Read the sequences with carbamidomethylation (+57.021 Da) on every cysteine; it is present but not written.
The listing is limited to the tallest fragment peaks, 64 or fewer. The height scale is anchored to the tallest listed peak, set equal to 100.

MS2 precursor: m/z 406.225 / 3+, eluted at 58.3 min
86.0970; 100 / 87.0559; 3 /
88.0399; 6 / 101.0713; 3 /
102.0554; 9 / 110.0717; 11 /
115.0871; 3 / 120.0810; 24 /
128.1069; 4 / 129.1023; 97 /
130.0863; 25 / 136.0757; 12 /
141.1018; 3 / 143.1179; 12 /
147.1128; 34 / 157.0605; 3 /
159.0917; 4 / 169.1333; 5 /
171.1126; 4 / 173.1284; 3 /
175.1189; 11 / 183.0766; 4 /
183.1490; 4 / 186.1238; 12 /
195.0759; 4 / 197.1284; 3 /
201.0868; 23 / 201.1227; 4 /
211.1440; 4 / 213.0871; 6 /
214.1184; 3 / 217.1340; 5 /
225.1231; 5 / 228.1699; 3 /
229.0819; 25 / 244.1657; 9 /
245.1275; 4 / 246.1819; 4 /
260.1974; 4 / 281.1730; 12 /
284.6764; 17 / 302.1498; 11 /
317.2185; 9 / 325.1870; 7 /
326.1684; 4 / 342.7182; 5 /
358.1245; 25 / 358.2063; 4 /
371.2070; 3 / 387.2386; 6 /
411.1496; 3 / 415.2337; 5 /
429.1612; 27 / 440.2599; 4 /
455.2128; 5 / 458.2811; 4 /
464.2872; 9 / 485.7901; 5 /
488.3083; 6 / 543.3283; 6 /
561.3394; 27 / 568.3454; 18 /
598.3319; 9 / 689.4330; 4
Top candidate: (+26)-SDEAVKPFGLK
Chance of being right: 85%
Modified residues: an acetaldehyde adduct on the N-terminus | Monoisotopic mass: 1215.6499 Da | Explained intensity: 69% | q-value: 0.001 | Measured neutral mass: 1215.653 Da | Order not fixed by the main ion series: S1-D2
Annotated peaks: 86.0970 is imm(L/I), 88.0399 is imm(D), 102.0554 is imm(E), 120.0810 is imm(F), 129.1023 is y1-H2O, 130.0863 is y1-NH3, 143.1179 is AV-CO internal, 147.1128 is y1, 171.1126 is AV internal, 201.0868 is a2, 217.1340 is PF-CO internal, 228.1699 is VK internal, 229.0819 is b2, 245.1275 is PF internal, 260.1974 is y2, 281.1730 is y5 2+, 302.1498 is PFG internal, 317.2185 is y3, 358.1245 is b3, 411.1496 is b4-H2O, 415.2337 is PFGL internal, 429.1612 is b4, 464.2872 is y4, 485.7901 is y9-H2O 2+, 561.3394 is y5, 689.4330 is y6

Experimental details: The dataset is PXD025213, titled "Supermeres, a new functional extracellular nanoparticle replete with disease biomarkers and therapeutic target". The biological source of the sample is Homo sapiens. Peptides were generated by digestion with trypsin. The peptide ions were fragmented by HCD; the mass spectrometer was Q Exactive Plus.